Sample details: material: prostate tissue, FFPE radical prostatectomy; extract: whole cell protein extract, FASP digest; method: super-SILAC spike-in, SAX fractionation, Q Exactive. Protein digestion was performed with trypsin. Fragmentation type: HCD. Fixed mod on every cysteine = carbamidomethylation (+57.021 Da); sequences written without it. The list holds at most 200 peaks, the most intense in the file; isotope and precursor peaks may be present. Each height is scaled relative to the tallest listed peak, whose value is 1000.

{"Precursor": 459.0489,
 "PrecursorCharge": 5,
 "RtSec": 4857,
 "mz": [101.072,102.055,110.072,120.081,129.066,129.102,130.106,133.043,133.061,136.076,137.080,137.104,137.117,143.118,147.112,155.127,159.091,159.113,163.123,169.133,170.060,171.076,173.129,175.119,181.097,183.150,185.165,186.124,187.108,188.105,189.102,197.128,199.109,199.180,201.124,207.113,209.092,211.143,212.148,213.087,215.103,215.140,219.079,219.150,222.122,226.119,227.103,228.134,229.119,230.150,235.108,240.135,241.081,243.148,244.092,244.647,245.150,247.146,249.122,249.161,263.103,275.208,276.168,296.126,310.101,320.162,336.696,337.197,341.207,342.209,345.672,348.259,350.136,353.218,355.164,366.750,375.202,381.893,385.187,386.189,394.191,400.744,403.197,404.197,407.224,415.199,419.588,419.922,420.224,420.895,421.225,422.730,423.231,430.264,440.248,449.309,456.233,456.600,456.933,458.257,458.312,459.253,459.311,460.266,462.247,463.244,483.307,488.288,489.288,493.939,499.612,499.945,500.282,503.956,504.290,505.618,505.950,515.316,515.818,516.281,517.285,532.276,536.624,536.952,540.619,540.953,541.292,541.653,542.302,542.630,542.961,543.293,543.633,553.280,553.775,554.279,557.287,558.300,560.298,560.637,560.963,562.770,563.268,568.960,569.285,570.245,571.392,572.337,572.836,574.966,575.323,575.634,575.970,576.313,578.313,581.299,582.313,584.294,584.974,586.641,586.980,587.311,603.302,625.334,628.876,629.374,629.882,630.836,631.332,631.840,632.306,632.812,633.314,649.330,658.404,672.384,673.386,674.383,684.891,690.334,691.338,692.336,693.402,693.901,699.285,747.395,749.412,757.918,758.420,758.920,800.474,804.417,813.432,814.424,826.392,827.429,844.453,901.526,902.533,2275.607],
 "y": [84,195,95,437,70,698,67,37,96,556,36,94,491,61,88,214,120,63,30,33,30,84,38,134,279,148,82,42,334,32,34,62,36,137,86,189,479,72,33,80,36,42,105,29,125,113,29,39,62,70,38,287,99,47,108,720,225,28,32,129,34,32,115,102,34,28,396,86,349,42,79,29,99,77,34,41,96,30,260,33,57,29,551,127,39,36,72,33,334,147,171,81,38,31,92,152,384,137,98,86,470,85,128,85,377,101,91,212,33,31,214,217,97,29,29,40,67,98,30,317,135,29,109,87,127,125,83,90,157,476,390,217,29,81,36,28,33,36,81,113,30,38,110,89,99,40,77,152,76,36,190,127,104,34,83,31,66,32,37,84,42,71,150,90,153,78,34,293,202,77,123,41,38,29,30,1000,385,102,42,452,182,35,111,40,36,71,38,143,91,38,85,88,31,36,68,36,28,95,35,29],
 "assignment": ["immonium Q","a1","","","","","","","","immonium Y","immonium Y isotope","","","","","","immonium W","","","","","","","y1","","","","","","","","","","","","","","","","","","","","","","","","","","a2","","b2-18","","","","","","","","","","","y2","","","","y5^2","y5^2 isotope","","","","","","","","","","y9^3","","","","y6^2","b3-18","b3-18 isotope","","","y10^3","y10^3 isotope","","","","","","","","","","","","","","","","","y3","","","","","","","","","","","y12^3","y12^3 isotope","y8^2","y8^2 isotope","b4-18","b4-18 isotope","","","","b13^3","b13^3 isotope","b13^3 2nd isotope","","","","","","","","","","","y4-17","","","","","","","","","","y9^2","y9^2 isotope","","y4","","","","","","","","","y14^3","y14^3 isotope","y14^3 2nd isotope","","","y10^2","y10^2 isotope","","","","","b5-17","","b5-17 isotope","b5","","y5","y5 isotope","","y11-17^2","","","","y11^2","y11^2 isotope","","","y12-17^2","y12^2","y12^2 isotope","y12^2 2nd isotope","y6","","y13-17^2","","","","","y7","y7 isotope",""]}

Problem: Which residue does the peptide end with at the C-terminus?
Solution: The residue is arginine (R).

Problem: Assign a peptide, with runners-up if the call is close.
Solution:
  EKYIDQEELNKTKPIWTR [near certain]

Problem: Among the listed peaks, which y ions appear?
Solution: y1, y2, y3, y4, y5, y6, y7, y8, y9, y10, y11, y12 and y14.

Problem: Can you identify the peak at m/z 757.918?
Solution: The ion y12^2 gives the peak at m/z 757.918; it corresponds to the last 12 residues (EELNKTKPIWTR), charge 2+.

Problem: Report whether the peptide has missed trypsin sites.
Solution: The peptide has 2, after K2 and K11.